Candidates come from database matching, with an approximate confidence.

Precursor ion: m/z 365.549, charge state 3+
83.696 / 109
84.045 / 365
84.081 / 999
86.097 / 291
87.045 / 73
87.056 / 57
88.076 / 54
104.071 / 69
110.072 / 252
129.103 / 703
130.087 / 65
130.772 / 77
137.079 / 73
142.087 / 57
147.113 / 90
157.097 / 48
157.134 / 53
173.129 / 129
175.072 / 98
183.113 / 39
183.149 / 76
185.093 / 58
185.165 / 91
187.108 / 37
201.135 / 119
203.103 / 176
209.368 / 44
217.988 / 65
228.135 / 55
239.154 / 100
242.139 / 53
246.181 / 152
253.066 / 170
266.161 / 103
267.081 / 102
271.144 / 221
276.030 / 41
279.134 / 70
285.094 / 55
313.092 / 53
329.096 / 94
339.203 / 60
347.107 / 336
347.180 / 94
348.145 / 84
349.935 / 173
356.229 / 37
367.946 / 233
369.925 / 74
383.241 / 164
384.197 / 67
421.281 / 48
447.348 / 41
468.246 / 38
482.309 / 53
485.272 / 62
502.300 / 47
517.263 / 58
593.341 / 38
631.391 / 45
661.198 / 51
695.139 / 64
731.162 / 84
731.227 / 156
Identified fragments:
ion	m/z
imm. E-18	84.045
imm. K-17	84.081
imm. H	110.072
y2	246.181
b3-17	339.203
b3	356.229
y3	383.241
b4-17	468.246
y4	482.309
b4	485.272
y5-17	593.341
Peptide: KVQEQVHKV (confidence 90%)
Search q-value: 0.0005
Protein match: Histone-lysine N-methyltransferase, H3 lysine-36 specific (NSD1, Q96L73)
Taxon: Homo sapiens
Observed mass: 1093.625 Da

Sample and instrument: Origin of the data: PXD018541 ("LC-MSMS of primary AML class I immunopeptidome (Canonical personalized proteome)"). The sample was taken from Homo sapiens. The sample: material: leukemic blasts; clinical group: acute myeloid leukemia; extract: MHC class I peptides. The peptides were measured without protease digestion. Data acquired on Q Exactive HF.